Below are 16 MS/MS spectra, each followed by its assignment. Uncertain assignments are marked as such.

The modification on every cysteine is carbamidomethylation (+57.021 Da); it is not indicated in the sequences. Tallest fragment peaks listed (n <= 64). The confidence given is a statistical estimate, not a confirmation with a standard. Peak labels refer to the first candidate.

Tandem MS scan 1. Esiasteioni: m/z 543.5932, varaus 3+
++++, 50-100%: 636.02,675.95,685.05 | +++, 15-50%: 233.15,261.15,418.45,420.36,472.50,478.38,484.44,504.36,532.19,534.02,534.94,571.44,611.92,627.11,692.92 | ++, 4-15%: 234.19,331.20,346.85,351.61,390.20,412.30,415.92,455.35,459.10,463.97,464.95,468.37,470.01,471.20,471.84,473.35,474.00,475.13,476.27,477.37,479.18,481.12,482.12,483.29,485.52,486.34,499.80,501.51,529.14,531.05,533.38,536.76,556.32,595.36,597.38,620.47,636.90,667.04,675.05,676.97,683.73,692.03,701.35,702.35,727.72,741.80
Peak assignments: 233.15 [a2] | 261.15 [b2] | 331.20 [y3] | 390.20 [b3] | 415.92 [b7-H3PO4^2+] | 556.32 [y10^2+] | 571.44 [y11-H3PO4^2+] | 620.47 [y11^2+] | 636.02 [y12-H3PO4^2+] | 675.95 [y12-H2O^2+] | 685.05 [y12^2+] | 701.35 [y7] | 741.80 [b13^2+ or y13^2+]
Rank 1: FLEQSRS[Phospho]PSVSPSK (leaning, 65%) / FLEQSRSPSVS[Phospho]PSK (doubtful, 20%) / FLEQSRSPS[Phospho]VSPSK (doubtful, 10%)
The site of the modification is ambiguous.
Species: Mus musculus
Neutral mass: 1627.758 Da

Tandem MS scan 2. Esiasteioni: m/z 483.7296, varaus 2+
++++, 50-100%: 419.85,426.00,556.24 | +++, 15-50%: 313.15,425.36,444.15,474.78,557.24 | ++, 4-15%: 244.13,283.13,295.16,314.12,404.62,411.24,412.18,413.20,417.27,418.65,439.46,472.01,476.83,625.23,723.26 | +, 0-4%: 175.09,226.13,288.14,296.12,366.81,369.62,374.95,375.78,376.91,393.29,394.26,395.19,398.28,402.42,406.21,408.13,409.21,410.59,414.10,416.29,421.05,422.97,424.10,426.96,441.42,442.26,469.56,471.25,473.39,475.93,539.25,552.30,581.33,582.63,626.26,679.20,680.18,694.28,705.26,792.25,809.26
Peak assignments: 175.09 [y1] | 244.13 [b2] | 288.14 [y2] | 313.15 [b3-H3PO4] | 411.24 [b3] | 474.78 [p-H2O^2+] | 556.24 [y5] | 557.24 [y5 isotope] | 581.33 [b6-H3PO4] | 625.23 [y6-H3PO4] | 626.26 [y6-H3PO4 isotope] | 679.20 [b6] | 680.18 [b6 isotope] | 694.28 [b7-H3PO4] | 723.26 [y6]
Rank 1: RSS[Phospho]PGNLR (confident, 98%)
Monoisotopic mass: 965.4444 Da
Species: Mus musculus
Neutral mass: 965.445 Da

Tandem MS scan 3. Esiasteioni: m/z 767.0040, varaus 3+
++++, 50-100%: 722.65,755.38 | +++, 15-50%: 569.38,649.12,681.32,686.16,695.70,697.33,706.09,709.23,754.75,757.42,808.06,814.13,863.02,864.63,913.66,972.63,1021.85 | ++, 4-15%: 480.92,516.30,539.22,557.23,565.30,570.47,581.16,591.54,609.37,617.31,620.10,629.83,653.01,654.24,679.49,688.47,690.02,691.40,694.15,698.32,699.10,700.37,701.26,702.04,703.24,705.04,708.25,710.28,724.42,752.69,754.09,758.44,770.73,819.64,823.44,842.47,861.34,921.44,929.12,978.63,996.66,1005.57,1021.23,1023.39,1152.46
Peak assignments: 480.92 [y9-H3PO4^2+] | 516.30 [y10-H3PO4^2+] | 557.23 [b5-H2O] | 565.30 [y10^2+] | 569.38 [y5] | 570.47 [y5 isotope] | 629.83 [y11^2+] | 679.49 [y6-H2O] | 690.02 [b12^2+] | 697.33 [y6] | 706.09 [y13-H3PO4^2+] | 709.23 [b19^3+ or b13-H2O^2+] | 754.75 [y13^2+] | 814.13 [y15-H3PO4^2+] | 819.64 [y14^2+] | 823.44 [y8-H3PO4] | 863.02 [y15^2+] | 864.63 [y7 or y16-H3PO4^2+] | 913.66 [y16^2+] | 921.44 [y8] | 929.12 [y17-H3PO4^2+] | 972.63 [y18-H3PO4^2+] | 1021.85 [y18^2+] | 1023.39 [b9-H2O]
Rank 1: EQSETSELHEAHGS[Phospho]QPSLPR (confident, 98%)
Monoisotopic mass: 2297.9914 Da
Species: Mus musculus
Neutral mass: 2297.990 Da

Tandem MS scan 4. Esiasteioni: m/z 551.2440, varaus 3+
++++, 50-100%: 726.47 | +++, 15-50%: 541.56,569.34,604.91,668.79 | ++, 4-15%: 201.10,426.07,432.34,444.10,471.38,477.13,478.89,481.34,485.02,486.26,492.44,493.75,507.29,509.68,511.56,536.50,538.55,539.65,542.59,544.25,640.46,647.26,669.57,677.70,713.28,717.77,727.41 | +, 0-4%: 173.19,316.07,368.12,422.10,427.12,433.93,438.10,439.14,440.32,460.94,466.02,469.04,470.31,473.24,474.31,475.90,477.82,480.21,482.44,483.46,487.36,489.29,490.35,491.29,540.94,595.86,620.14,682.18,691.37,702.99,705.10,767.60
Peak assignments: 201.10 [b2] | 316.07 [b3] | 444.10 [b5] | 473.24 [y4] | 541.56 [b12-H3PO4^2+] | 569.34 [y10^2+] | 604.91 [y11^2+] | 668.79 [y13^2+] | 677.70 [y14-H3PO4^2+] | 726.47 [y14^2+]
Rank 1: AEDGAAPSPSS[Phospho]ETPKK (doubtful, 30%) / AEDGAAPSPS[Phospho]SETPKK (doubtful, 25%) / AEDGAAPSPSSET[Phospho]PKK (doubtful, 25%) / AEDGAAPS[Phospho]PSSETPKK (doubtful, 15%)
The site of the modification is ambiguous.
Species: Mus musculus
Neutral mass: 1650.710 Da

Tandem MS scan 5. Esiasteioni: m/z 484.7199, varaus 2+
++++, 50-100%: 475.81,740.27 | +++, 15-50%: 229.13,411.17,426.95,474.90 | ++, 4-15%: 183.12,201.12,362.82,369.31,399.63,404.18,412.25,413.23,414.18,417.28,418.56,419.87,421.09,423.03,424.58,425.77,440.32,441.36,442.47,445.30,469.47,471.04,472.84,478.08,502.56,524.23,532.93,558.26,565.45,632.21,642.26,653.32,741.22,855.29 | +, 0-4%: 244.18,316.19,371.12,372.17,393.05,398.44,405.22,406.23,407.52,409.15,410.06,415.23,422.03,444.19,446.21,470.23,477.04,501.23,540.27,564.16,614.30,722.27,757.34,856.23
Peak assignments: 201.12 [a2] | 229.13 [b2] | 244.18 [y2] | 316.19 [b3] | 411.17 [y3] | 412.25 [y3 isotope] | 445.30 [b4] | 446.21 [b4 isotope] | 475.81 [p-H2O^2+] | 524.23 [y4] | 540.27 [b5-H2O] | 558.26 [b5] | 642.26 [y6-H3PO4] | 653.32 [y5] | 722.27 [y6-H2O] | 740.27 [y6] | 741.22 [y6 isotope] | 757.34 [y7-H3PO4] | 855.29 [y7] | 856.23 [y7 isotope]
Rank 1: IDSEIS[Phospho]PK (confident, 99%)
Monoisotopic mass: 967.4263 Da
Species: Mus musculus
Neutral mass: 967.425 Da

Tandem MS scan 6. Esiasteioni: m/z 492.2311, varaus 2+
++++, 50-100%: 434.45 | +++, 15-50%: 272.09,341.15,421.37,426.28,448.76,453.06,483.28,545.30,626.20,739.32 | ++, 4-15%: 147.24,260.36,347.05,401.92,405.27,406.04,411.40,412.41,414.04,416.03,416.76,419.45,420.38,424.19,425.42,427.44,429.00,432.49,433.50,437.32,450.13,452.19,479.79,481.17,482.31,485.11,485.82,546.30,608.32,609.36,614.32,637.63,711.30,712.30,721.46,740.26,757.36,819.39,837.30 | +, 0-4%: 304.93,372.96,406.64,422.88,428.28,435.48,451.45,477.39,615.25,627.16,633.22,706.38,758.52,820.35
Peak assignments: -
Rank 1: no confident match
Neutral mass: 982.448 Da

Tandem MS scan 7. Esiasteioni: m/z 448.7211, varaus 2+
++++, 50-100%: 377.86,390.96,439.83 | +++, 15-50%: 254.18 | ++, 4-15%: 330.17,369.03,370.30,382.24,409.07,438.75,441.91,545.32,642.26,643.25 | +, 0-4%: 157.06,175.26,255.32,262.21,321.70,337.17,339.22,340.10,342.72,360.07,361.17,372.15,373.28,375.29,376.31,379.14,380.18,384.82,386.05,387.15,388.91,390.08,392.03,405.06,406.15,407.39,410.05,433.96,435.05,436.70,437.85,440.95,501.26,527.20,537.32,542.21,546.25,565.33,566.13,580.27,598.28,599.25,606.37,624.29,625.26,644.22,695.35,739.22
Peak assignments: 157.06 [y1-H2O] | 175.26 [y1] | 254.18 [b2] | 337.17 [b3-H2O] | 375.29 [y3] | 439.83 [p-H2O^2+] | 537.32 [b5-H3PO4] | 542.21 [y4] | 545.32 [y5-H3PO4] | 546.25 [y5-H3PO4 isotope] | 624.29 [b6-H3PO4] | 643.25 [y5] | 644.22 [y5 isotope]
Rank 1: RPTS[Phospho]LSR (leaning, 65%) / RPT[Phospho]SLSR (doubtful, 25%) / RPTSLS[Phospho]R (doubtful, 5%)
The site of the modification is ambiguous.
Neutral mass: 895.428 Da

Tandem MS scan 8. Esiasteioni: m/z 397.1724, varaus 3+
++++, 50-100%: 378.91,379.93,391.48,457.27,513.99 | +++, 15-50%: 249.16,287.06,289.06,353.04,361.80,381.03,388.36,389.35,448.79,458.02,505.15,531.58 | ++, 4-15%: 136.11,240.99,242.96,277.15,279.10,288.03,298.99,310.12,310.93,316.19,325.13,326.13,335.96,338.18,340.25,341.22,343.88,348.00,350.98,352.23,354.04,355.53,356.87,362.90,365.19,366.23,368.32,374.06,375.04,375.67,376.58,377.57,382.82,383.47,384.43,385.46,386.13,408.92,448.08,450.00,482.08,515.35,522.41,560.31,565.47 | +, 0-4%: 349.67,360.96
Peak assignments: 289.06 [b5^2+] | 379.93 [y7-H3PO4^2+] | 391.48 [p-H2O^3+]
Rank 1: EGM[Oxidation]SRGS[Phospho]TLR (leaning, 70%) / EGM[Oxidation]S[Phospho]RGSTLR (doubtful, 25%)
The site of the modification is ambiguous.
Neutral mass: 1188.495 Da

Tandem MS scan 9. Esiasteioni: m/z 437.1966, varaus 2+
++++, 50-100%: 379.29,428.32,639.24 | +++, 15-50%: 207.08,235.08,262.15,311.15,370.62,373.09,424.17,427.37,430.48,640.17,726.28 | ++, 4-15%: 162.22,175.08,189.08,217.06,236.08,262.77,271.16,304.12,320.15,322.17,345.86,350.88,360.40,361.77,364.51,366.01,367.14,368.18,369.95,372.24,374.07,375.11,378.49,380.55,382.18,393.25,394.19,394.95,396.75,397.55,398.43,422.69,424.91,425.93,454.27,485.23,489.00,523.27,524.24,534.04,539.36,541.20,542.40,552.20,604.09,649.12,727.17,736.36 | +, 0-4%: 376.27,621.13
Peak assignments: 175.08 [y1] | 207.08 [a2] | 217.06 [b2-H2O] | 235.08 [b2] | 304.12 [b3-H2O] | 320.15 [y5^2+] | 322.17 [b3] | 367.14 [y3-H2O] | 428.32 [p-H2O^2+] | 454.27 [y4-H3PO4] | 541.20 [y5-H3PO4] | 542.40 [y5-H3PO4 isotope] | 552.20 [y4] | 639.24 [y5] | 640.17 [y5 isotope] | 726.28 [y6] | 727.17 [y6 isotope]
Rank 1: FSSS[Phospho]PLR (leaning, 80%)
Neutral mass: 872.379 Da

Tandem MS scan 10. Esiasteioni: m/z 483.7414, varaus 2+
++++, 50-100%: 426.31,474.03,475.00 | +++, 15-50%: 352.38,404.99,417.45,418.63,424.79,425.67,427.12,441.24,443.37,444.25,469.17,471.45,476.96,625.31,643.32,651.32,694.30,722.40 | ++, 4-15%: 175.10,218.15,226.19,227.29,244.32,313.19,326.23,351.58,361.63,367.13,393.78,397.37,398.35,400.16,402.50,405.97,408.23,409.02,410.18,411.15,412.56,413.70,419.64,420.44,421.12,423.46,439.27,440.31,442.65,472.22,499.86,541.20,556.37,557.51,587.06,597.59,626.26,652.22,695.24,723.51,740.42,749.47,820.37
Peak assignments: 218.15 [y2] | 226.19 [b2-H2O] | 227.29 [b2-NH3] | 244.32 [b2] | 313.19 [b3-H3PO4] | 326.23 [b6-H3PO4^2+] | 426.31 [b4-H3PO4] | 427.12 [b4-H3PO4 isotope] | 443.37 [y4] | 556.37 [y5] | 625.31 [y6-H3PO4] | 626.26 [y6-H3PO4 isotope] | 651.32 [b6-H3PO4] | 652.22 [b6-H3PO4 isotope] | 722.40 [b7-H3PO4] | 749.47 [b6] | 820.37 [b7]
Rank 1: SRS[Phospho]LPQAK (leaning, 65%) / S[Phospho]RSLPQAK (doubtful, 35%)
The site of the modification is ambiguous.
Species: Mus musculus
Neutral mass: 965.468 Da

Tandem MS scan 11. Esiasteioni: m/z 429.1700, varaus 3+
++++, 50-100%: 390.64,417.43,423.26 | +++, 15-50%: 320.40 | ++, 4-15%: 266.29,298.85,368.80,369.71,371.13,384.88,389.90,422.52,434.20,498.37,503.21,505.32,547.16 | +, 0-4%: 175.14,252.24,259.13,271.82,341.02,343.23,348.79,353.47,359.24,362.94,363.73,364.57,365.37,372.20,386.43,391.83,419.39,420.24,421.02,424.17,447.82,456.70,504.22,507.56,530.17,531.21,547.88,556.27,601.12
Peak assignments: 175.14 [y1] | 320.40 [y6-H3PO4^2+] | 343.23 [b5^2+] | 423.26 [p-H2O^3+] | 434.20 [y4] | 447.82 [y7^2+] | 503.21 [y5-H3PO4] | 504.22 [y5-H3PO4 isotope] | 505.32 [y8^2+] | 601.12 [y5]
Rank 1: EFDRHS[Phospho]GSDR (leaning, 80%) / EFDRHSGS[Phospho]DR (doubtful, 20%)
The site of the modification is ambiguous.
Species: Mus musculus
Neutral mass: 1284.488 Da

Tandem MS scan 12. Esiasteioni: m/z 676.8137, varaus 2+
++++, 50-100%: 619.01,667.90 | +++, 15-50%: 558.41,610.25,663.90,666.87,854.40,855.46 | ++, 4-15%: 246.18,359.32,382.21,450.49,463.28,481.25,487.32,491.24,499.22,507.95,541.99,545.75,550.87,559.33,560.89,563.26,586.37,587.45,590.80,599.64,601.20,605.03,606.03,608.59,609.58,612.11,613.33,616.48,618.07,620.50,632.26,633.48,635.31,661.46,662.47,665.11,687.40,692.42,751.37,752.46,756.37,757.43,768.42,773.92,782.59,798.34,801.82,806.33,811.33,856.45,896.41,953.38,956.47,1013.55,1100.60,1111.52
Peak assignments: 246.18 [y2] | 359.32 [y3] | 382.21 [b5-H2O] | 481.25 [b6-H2O] | 487.32 [y4] | 499.22 [b6] | 550.87 [y11-H3PO4^2+] | 558.41 [y5] | 559.33 [y5 isotope] | 667.90 [p-H2O^2+] | 687.40 [y6] | 756.37 [y7-H3PO4] | 757.43 [y7-H3PO4 isotope] | 768.42 [b9-H3PO4] | 854.40 [y7] | 855.46 [y8-H3PO4] | 856.45 [y8-H3PO4 isotope] | 896.41 [b10-H3PO4] | 953.38 [y8] | 956.47 [y9-H3PO4] | 1013.55 [y10-H3PO4] | 1100.60 [y11-H3PO4] | 1111.52 [y10]
Rank 1: GPSGTVS[Phospho]EAQLAR (confident, 99%)
Monoisotopic mass: 1351.6133 Da
Species: Mus musculus
Neutral mass: 1351.613 Da

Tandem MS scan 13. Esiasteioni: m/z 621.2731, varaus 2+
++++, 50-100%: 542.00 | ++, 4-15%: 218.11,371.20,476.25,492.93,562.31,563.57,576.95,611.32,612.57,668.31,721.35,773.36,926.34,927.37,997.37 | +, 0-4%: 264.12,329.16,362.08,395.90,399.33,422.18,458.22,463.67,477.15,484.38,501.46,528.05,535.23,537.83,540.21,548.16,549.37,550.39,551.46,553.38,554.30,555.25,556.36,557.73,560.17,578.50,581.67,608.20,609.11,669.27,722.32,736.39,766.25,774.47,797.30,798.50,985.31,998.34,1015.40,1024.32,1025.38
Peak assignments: 218.11 [y2] | 371.20 [b3] | 476.25 [y4] | 477.15 [y4 isotope] | 553.38 [b5-H3PO4] | 554.30 [b5-H3PO4 isotope] | 668.31 [b6-H3PO4] | 669.27 [b6-H3PO4 isotope] | 773.36 [y7-H3PO4] | 774.47 [y7-H3PO4 isotope] | 797.30 [b7-H3PO4] | 926.34 [b8-H3PO4] | 927.37 [b8-H3PO4 isotope] | 997.37 [b9-H3PO4] | 998.34 [b9-H3PO4 isotope] | 1024.32 [b8] | 1025.38 [b8 isotope]
Rank 1: RVDLS[Phospho]DEEAK (confident, 99%)
Monoisotopic mass: 1240.5337 Da
Species: Mus musculus
Neutral mass: 1240.532 Da

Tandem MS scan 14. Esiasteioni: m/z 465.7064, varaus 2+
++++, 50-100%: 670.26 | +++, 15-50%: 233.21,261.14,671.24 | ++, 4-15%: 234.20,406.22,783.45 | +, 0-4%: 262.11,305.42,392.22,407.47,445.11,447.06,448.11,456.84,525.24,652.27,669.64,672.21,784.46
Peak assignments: 233.21 [a2] | 261.14 [b2] | 456.84 [p-H2O^2+] | 652.27 [y5-H2O] | 670.26 [y5] | 671.24 [y5 isotope] | 783.45 [y6]
Rank 1: M[Oxidation]LESFCK (leaning, 70%) / IM[Oxidation]MNYDK (doubtful, 10%)
The fragments do not clearly separate these candidates.
Neutral mass: 929.398 Da

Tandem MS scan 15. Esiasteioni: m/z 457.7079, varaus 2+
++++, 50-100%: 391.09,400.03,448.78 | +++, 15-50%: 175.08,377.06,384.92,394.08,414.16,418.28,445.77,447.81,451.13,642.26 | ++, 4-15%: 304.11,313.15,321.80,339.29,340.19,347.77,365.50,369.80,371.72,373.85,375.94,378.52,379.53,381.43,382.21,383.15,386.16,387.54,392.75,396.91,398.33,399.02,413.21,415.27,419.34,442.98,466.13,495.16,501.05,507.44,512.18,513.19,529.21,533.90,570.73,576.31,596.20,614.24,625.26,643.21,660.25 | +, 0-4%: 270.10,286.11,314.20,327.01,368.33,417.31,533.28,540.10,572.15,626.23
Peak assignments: 175.08 [y1] | 313.15 [b3-H2O] | 321.80 [b6-H3PO4^2+] | 417.31 [y3] | 448.78 [p-H2O^2+] | 529.21 [b5-H3PO4] | 642.26 [b6-H3PO4] | 643.21 [b6-H3PO4 isotope] | 660.25 [y6-H3PO4]
Rank 1: RSSS[Phospho]ELR (tentative, 55%) / RSS[Phospho]SELR (doubtful, 30%) / RS[Phospho]SSELR (doubtful, 10%)
The site of the modification is ambiguous.
Species: Mus musculus
Neutral mass: 913.401 Da

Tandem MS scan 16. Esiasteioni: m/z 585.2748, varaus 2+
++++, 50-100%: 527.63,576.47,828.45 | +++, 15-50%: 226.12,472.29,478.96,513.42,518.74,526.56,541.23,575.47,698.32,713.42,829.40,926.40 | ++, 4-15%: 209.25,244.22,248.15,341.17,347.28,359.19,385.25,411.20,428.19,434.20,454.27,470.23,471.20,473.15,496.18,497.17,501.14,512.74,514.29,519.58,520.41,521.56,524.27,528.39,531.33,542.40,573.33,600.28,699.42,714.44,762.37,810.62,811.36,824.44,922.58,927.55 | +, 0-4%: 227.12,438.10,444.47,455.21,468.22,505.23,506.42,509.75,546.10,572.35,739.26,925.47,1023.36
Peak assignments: 226.12 [b2-H2O] | 244.22 [b2] | 248.15 [y2] | 341.17 [b3-H2O] | 347.28 [y3] | 359.19 [b3] | 434.20 [y4] | 454.27 [b4-H2O] | 472.29 [b4] | 473.15 [b4 isotope] | 478.96 [y9-H3PO4^2+] | 518.74 [y9-H2O^2+] | 527.63 [y9^2+] | 531.33 [y5] | 541.23 [b5-H3PO4] | 542.40 [b5-H3PO4 isotope] | 576.47 [p-H2O^2+] | 600.28 [y6-H3PO4] | 698.32 [y6] | 699.42 [y6 isotope] | 713.42 [y7-H3PO4] | 714.44 [y7-H3PO4 isotope] | 811.36 [y7] | 824.44 [b8-H3PO4] | 828.45 [y8-H3PO4] | 829.40 [y8-H3PO4 isotope] | 925.47 [b9-H3PO4] | 926.40 [y8] | 927.55 [y8 isotope] | 1023.36 [b9]
Rank 1: DKDIS[Phospho]PSVTK (fairly confident, 90%) / DKDISPS[Phospho]VTK (doubtful, 5%)
The site of the modification is ambiguous.
Monoisotopic mass: 1168.5377 Da
Species: Mus musculus
Neutral mass: 1168.535 Da

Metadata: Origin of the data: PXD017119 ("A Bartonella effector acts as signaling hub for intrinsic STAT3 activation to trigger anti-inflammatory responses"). The sample is from Mus musculus. Measurements were performed with LTQ Orbitrap Elite as the instrument. Low-resolution MS/MS; allow 0.5 m/z on fragment masses.